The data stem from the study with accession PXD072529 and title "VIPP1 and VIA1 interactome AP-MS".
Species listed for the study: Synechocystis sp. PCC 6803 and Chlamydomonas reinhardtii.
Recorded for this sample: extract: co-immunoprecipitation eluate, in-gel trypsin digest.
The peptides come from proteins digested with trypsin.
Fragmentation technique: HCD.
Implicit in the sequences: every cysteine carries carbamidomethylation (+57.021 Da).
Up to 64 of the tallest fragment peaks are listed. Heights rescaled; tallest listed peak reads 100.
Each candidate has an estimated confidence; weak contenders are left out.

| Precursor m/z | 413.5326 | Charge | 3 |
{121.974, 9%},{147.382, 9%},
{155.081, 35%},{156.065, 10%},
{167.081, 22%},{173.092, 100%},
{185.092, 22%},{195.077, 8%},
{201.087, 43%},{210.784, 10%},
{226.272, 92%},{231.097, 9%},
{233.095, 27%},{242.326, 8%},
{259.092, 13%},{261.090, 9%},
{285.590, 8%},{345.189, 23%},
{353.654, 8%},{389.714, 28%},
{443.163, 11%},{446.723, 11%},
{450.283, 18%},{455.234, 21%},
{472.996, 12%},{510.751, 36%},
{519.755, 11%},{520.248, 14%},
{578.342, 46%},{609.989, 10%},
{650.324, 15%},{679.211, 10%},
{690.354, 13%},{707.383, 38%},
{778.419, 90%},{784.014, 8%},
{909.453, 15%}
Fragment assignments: 173.092 [a2]; 201.087 [b2]; 231.097 [internal-EE-CO]; 233.095 [internal-EM-CO]; 259.092 [internal-EE]; 261.090 [internal-EM]; 345.189 [y5-H2O²⁺]; 389.714 [y6²⁺]; 443.163 [b4-H2O]; 446.723 [y7-NH3²⁺]; 450.283 [y3]; 455.234 [y7²⁺]; 510.751 [y8-H2O²⁺]; 519.755 [y8²⁺]; 578.342 [y4]; 690.354 [y5-NH3]; 707.383 [y5]; 778.419 [y6]; 909.453 [y7]
Likeliest peptide: AEEMAEQFRK (0.99)
Chemical formula: C52H83N15O18S
Mass error: -0.1 ppm
Protein match: Ribosomal protein S1 homologue (S1, Q70DX8)
Position in protein: 399-408
Protein's organism: Chlamydomonas reinhardtii
Measured neutral mass: 1237.576 Da
Order not shown by the fragments: A1-E2, F8-K10